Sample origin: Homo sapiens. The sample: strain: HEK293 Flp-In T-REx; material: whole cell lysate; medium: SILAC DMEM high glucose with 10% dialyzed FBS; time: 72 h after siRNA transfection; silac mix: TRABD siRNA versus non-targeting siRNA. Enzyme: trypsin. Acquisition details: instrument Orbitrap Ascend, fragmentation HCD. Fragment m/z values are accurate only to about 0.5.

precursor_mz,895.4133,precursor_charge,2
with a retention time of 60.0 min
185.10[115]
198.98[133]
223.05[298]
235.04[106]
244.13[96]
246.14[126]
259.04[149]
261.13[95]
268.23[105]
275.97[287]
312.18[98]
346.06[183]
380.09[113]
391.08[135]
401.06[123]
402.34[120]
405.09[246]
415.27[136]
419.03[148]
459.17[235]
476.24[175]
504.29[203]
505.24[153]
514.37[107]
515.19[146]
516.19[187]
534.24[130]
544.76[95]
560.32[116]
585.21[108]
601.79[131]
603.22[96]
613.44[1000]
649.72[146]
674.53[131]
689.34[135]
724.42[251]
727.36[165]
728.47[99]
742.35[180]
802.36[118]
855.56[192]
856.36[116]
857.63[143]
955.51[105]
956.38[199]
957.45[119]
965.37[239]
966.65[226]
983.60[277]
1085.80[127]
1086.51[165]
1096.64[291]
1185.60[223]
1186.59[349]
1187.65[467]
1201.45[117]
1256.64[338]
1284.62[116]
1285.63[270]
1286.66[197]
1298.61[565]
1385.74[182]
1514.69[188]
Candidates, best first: {"DC(+57.02)EEC(+57.02)IQLEPTFIK(+8.01)": "99%"}
Elemental formula: C70[13C]6H120N16[15N]2O27S2
Explained intensity: 33%
Bonds covered: 10 of 13
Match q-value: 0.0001
From protein: Stress-induced-phosphoprotein 1 (STIP1, P31948)
Precursor neutral mass: 1788.812 Da
Order taken from the database: D1-C2, P10-T11, I13-K14
Fragment assignments: {"y2": 268.23, "b2": 275.97, "b3": 405.09, "y3": 415.27, "y4 or b4-H2O": 516.19, "b4": 534.24, "y5": 613.44, "y6-H2O": 724.42, "y6": 742.35, "y7": 855.56, "y8": 983.60, "y9": 1096.64, "y10": 1256.64, "y11": 1385.74, "y12": 1514.69}